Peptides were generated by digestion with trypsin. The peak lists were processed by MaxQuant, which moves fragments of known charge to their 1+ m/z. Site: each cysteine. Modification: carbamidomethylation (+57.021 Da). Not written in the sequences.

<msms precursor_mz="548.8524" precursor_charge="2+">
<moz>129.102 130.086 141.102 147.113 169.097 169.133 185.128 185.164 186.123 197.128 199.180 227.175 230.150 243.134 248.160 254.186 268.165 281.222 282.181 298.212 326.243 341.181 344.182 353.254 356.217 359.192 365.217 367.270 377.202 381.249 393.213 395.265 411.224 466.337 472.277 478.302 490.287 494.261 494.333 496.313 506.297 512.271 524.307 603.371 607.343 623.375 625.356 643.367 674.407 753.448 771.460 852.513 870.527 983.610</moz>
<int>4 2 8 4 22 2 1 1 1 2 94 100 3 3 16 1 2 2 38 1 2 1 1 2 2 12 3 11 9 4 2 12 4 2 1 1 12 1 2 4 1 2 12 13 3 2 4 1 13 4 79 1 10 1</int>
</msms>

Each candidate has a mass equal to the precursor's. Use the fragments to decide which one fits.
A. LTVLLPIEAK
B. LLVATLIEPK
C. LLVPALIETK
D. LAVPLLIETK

C = LLVPALIETK. Matched b and y ions by option: 2 for A, 6 for B, 12 for C and 9 for D.

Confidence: confident, 99%
Interpreted peaks: 147.11 is y1 +K; 248.16 is y2 +T; 377.20 is y3 +E; 490.29 is y4 +I; 603.37 is y5 +L; 674.41 is y6 +A; 771.46 is y7 +P; 870.53 is y8 +V; 983.61 is y9 +L; 227.18 is b2 +LL; 326.24 is b3 +V; 494.33 is b5 +PA; 129.10 is y1-H2O; 130.09 is y1-NH3; 230.15 is y2-H2O; 359.19 is y3-H2O; 472.28 is y4-H2O; 753.45 is y7-H2O; 852.51 is y8-H2O; 199.18 is a2; 466.34 is a5; 141.10 is internal-PA-CO; 169.10 is internal-PA; 169.13 is internal-VP-CO; 185.13 is internal-AL; 197.13 is internal-VP; 243.13 is internal-IE; 268.17 is internal-VPA; 282.18 is internal-PAL; 298.21 is internal-ALI; 344.18 is internal-IET; 356.22 is internal-LIE; 381.25 is internal-LVPA; 395.27 is internal-PALI; 524.31 is internal-PALIE; 625.36 is internal-PALIET